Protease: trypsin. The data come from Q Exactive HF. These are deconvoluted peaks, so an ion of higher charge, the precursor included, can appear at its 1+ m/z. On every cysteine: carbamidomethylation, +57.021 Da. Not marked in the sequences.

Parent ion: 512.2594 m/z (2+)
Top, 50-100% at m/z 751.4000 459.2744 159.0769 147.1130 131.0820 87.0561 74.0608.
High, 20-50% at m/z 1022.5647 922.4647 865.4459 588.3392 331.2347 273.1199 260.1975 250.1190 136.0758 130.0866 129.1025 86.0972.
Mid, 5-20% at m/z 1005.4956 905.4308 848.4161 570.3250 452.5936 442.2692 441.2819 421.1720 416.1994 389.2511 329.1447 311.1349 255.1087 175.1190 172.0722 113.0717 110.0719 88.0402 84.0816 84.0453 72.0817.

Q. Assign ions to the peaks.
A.
a1: 74.0608
E-H2O immonium: 84.0453
K-NH3 immonium: 84.0816
L/I immonium: 86.0972
N immonium: 87.0561
y1-H2O: 129.1025
y1-NH3: 130.0866
a2: 131.0820
Y immonium: 136.0758
y1: 147.1130
b2: 159.0769
int(GN): 172.0722
b3-H2O: 255.1087
y2: 260.1975
b3: 273.1199
int(EQA-H2O): 311.1349
int(EQA): 329.1447
y3: 331.2347
int(YEQ): 421.1720
y4-H2O: 441.2819
y4-NH3: 442.2692
y5-H2O: 570.3250
y5: 588.3392
y6: 751.4000
y7-NH3: 848.4161
y7: 865.4459
y8-NH3: 905.4308
y8: 922.4647

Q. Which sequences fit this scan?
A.
1. TGNYEQALK	0.99

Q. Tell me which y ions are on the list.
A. y1, y2, y3, y5, y6, y7 and y8.

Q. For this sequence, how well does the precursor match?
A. Computed m/z 512.2589, giving +0.9 ppm error.

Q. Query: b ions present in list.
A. b2 and b3.